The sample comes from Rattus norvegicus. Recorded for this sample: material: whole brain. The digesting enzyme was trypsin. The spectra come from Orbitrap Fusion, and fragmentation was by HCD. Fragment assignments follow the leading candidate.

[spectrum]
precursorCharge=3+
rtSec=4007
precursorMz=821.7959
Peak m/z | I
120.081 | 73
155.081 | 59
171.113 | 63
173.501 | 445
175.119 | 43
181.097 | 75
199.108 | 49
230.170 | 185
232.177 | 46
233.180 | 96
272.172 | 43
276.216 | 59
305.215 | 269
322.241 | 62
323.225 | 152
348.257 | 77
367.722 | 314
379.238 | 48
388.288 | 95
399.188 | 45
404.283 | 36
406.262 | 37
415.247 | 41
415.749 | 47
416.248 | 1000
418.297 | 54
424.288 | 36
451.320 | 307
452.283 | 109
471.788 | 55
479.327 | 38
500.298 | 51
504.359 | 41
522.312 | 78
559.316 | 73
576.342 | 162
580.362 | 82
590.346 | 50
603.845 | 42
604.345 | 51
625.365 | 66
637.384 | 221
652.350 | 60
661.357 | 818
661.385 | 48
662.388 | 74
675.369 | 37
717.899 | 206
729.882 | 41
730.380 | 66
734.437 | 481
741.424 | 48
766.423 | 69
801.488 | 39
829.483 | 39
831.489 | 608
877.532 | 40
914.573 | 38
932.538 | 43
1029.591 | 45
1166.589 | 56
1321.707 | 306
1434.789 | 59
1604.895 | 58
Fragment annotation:
155.081,internal-PG
171.113,internal-PT-28
181.097,internal-PT-18
199.108,internal-PT
305.215,tag ion
367.722,y4^2
415.247,b5^2
416.248,y5^2
451.320,y1
471.788,b6^2
522.312,b7^2
559.316,b2-17
576.342,b2
580.362,y2
603.845,b8^2
604.345,b8^2 M+1
637.384,y3
652.350,b9-18^2
661.357,b9^2
717.899,b10^2
734.437,y4
766.423,b11^2
801.488,a5
829.483,b5
831.489,y5
932.538,y6
1029.591,y7
1321.707,b9
1434.789,b10
Best hit: (tmtpro)-RDPGVITYDLPTPPGEK(tmtpro) (confident, 99%)
Formula: C99[13C]14H181N23[15N]4O33
Mass error: -0.3 ppm
Share of listed intensity explained: 69%
Order taken from the database: R1-D2, P3-V5